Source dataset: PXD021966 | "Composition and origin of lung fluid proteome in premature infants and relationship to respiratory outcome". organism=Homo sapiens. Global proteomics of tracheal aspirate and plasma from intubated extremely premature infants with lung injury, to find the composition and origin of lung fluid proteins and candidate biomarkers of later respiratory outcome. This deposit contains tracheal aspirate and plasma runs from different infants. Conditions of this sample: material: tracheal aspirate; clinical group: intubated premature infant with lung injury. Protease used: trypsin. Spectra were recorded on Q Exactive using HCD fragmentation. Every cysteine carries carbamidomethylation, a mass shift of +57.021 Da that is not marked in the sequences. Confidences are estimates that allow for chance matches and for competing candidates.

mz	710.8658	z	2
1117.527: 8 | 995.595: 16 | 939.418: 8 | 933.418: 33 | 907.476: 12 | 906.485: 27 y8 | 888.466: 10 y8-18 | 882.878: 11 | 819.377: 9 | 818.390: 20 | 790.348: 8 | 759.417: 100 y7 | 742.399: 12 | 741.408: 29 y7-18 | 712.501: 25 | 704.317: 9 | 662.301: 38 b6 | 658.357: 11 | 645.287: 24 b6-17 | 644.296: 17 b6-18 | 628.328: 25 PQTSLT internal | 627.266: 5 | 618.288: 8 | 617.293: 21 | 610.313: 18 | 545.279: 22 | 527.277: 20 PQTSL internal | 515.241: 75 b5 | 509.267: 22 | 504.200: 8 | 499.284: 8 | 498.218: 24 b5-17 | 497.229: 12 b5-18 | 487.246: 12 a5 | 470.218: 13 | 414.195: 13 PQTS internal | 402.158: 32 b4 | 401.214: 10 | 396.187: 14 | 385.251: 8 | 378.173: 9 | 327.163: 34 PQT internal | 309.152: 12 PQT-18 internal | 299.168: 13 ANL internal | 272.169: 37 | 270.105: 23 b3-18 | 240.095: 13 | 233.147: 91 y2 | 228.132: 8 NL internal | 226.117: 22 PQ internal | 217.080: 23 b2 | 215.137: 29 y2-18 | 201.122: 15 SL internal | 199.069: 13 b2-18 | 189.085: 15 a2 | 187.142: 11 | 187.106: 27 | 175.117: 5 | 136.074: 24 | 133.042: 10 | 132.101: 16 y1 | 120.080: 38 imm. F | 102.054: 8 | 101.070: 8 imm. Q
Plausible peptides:
1. DTANLFPQTSLTL: 0.99
Formula: C63H101N15O22; Explained intensity: 63%; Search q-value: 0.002; Source protein: Ceruloplasmin (CP, P00450); Position in protein: 673-685